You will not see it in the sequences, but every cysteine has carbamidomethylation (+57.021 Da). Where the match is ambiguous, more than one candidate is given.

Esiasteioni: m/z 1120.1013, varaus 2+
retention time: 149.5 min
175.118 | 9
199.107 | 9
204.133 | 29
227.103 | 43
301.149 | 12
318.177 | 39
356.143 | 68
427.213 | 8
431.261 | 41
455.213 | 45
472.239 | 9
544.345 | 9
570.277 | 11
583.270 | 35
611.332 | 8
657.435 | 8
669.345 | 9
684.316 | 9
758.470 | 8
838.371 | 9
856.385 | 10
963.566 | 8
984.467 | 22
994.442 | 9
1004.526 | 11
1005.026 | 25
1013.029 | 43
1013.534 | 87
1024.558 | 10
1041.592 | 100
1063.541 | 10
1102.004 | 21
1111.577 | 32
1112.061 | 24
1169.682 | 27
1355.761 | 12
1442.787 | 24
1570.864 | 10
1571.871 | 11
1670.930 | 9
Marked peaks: y10 = 1041.592, y18^2 iso1 = 1013.534, internal PEE = 356.143, internal PEEV = 455.213, y18^2 = 1013.029, internal PE = 227.103, y4 = 431.261, y3 = 318.177, internal PEEVQ = 583.270, precursor-17^2 = 1111.577, y2 = 204.133, y11 = 1169.682, y18-17^2 iso1 = 1005.026, y13 = 1442.787, y3-17 = 301.149, y12 = 1355.761, y14 iso1 = 1571.871, b5 = 570.277, y18-17^2 = 1004.526, y10-17 = 1024.558, y14 = 1570.864, y19^2 = 1063.541, internal TP = 199.107, b6 = 669.345, y5 = 544.345, y6 = 657.435, y7 = 758.470
Top candidate: ITPEEVQSWKPGETLLLNGK 0.99
Modified residues: none; Error: -0.7 ppm; Matched intensity: 83%; Bond coverage: 14 of 19; Source protein: Fumarate hydratase class I (PA4333, Q9HW68); Location: 322-341; Organism: Pseudomonas aeruginosa; Measured neutral mass: 2238.188 Da; Residues whose order the peaks leave open: P3-E5, P11-E13, G19-K20

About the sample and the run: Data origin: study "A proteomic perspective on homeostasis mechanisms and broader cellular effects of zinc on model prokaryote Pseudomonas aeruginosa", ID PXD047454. The sample analysed here came from Pseudomonas aeruginosa PAO1. Recorded for this sample: material: cells; medium: M9 minimal medium; time: 16 h (mid-log phase). Peptides were generated by digestion with trypsin. The experiment used Q Exactive as its mass spectrometer.